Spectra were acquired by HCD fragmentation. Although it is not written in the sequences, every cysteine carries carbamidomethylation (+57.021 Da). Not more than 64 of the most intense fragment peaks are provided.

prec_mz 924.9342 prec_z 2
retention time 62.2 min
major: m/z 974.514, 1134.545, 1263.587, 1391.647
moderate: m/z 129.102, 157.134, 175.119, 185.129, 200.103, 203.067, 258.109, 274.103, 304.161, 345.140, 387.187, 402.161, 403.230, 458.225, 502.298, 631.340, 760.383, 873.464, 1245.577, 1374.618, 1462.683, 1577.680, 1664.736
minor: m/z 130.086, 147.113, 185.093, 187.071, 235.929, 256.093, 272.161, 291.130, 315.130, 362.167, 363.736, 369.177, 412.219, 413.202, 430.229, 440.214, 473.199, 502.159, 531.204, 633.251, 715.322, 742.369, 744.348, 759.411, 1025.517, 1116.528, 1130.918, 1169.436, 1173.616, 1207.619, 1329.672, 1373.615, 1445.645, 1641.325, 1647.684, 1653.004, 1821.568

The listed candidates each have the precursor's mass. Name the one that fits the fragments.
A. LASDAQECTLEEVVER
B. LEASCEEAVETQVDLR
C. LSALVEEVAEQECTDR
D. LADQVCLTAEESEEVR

Final answer: A, LASDAQECTLEEVVER. b and y ions matched in the spectrum: 18 for A, 3 for B, 2 for C and 4 for D.

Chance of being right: 0.99
What each peak is: 157.134 (a2+), 175.119 (y1+), 185.129 (b2+), 187.071 (int. DA), 200.103 (int. AQ), 203.067 (int. SD), 256.093 (int. ASD-H2O), 258.109 (int. QE), 272.161 (b3+), 274.103 (int. ASD), 304.161 (y2+), 315.130 (int. DAQ), 345.140 (int. ASDA), 369.177 (b4-H2O+), 387.187 (b4+), 402.161 (int. SDAQ), 403.230 (y3+), 430.229 (a5+), 440.214 (b5-H2O+), 458.225 (b5+), 502.298 (y4+), 631.340 (y5+), 715.322 (b7+), 742.369 (y6-H2O+), 760.383 (y6+), 873.464 (y7+), 974.514 (y8+), 1116.528 (y9-H2O+), 1134.545 (y9+), 1245.577 (y10-H2O+), 1263.587 (y10+), 1374.618 (y11-NH3+), 1391.647 (y11+), 1445.645 (y12-NH3+), 1462.683 (y12+), 1664.736 (y14+)